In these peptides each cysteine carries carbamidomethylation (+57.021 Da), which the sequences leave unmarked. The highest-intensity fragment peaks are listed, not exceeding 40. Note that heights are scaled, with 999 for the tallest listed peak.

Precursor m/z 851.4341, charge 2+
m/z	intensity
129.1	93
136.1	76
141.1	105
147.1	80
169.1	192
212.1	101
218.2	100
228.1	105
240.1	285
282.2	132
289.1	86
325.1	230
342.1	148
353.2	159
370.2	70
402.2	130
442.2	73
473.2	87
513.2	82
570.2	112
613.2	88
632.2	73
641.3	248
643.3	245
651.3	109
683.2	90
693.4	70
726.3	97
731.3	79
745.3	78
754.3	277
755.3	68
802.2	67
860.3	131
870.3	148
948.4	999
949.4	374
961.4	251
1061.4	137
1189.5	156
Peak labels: y(1) (147.1), y(2) (218.2), y(6) (651.3), y(9) (948.4), y(10) (1061.4), y(12) (1189.5), b(2) (169.1), b(3) (240.1), b(4) (353.2), b(5) (513.2), b(6) (570.2), b(7) (641.3), b(8) (754.3), y(1)-H2O (129.1), a(2) (141.1), a(3) (212.1), a(4) (325.1), a(7) (613.2), imm Y (136.1), b(8) 13C (755.3), y(9) 13C (949.4)
Proposed sequence: APALCGAIPAEGNYVAK
Confidence: near certain, 99%
Other candidates: none
Elemental formula: C75H120N20O23S | Calculated monoisotopic mass: 1700.8556 Da | Explained intensity: 65% | Bond coverage: 10 of 16 | From protein: SAGA-associated factor 29kDa (Sgf29, Q9W2I4) | Location: 126-142 | Stretches of unproven order: A1-P2, P9-E11, G12-V15

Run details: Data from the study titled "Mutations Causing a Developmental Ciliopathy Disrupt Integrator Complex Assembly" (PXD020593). Organisms in this study: Drosophila melanogaster and Homo sapiens. Sample conditions: strain: S2. Enzyme: trypsin. Which instrument? Orbitrap Fusion. Expect fragment mass errors of up to 0.5 m/z.